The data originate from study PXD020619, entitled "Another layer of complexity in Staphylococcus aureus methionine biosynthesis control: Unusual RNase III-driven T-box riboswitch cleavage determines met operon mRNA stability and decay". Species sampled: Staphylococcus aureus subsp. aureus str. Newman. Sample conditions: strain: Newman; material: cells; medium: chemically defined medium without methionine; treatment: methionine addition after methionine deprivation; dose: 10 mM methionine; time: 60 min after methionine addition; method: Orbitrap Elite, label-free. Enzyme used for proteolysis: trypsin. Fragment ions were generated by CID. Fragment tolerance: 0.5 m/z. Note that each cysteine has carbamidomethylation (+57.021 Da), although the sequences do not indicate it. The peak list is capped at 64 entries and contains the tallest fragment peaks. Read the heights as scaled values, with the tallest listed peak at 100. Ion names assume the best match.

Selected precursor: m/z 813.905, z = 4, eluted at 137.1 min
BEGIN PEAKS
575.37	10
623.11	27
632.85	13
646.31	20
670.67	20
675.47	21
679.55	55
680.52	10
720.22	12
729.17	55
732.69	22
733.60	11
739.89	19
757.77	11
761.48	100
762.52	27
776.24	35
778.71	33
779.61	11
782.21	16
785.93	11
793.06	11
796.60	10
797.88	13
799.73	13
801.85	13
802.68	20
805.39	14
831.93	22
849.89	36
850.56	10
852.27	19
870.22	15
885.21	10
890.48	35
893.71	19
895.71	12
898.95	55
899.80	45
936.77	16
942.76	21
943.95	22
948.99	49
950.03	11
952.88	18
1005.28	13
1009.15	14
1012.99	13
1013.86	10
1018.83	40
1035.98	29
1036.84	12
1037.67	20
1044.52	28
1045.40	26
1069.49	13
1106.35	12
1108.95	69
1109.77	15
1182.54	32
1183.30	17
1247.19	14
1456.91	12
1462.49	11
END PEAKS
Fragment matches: 761.48 y7; 1108.95 b20^2+; 679.55 b12^2+; 729.17 b13^2+; 898.95 y16^2+; 776.24 y14^2+; 890.48 y8; 778.71 b14^2+; 1182.54 b21^2+; 1044.52 b9 or b19^2+; 623.11 b11^2+; 762.52 y7 M+1; 675.47 y12^2+; 942.76 y25^3+; 646.31 y6; 1037.67 y9; 852.27 b15^2+; 952.88 b17^2+; 1069.49 y19^2+; 1005.28 y18^2+; 632.85 y17^3+; 1456.91 b13; 895.71 b16^2+; 575.37 y5
Peptide: SINIDPEKFAELVVM(ox)SNPSKFEDAEDIAK
Certainty: 99%
Modified residues: oxidation on M15; Calculated monoisotopic mass: 3251.5908 Da; Share of listed intensity explained: 51%; Cleavages seen: 14 of 28; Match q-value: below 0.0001; Protein: Uncharacterized protein (NWMN_1196, A0A0H3KG60); Location: 2-30; Order not shown by the fragments: S1-I4, D5-A10, P18-K20, E25-K29